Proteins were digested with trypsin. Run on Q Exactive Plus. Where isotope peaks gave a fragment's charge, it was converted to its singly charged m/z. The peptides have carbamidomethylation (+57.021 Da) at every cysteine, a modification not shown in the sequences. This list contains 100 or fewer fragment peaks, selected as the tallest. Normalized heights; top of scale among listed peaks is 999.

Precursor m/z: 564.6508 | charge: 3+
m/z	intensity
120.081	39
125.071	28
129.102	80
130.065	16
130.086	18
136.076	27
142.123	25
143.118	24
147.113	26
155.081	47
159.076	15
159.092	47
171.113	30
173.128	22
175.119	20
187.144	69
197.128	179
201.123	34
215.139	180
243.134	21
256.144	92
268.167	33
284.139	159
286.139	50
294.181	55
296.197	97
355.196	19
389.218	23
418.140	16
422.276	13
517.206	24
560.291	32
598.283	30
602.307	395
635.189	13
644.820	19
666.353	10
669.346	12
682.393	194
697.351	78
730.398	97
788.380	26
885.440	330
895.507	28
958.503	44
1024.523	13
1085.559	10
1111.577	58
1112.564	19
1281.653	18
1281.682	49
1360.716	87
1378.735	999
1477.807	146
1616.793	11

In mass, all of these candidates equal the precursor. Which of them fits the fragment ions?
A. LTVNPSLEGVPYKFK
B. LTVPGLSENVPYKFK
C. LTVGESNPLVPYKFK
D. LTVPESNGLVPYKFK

(B)
Ion matches (b and y): 7 for A, 10 for B, 7 for C and 8 for D.

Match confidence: secure, 99%
Ion assignments: {"1378.735": "y12", "682.393": "y5", "215.139": "b2", "197.128": "b2-H2O", "1477.807": "y13", "730.398": "y13-H2O^2", "296.197": "b3-H2O", "1360.716": "y12-H2O", "129.102": "y1-H2O", "187.144": "a2", "1111.577": "y9", "294.181": "y2", "1281.682": "y11", "155.081": "internal PG", "120.081": "immonium F", "201.123": "internal TV", "268.167": "internal PGL", "171.113": "internal GL", "598.283": "internal PGLSEN", "895.507": "y7", "136.076": "immonium Y", "147.113": "y1", "143.118": "internal GL-CO", "389.218": "internal PYK", "173.128": "internal TV-CO", "355.196": "internal TVPG", "130.086": "y1-NH3", "422.276": "y3"}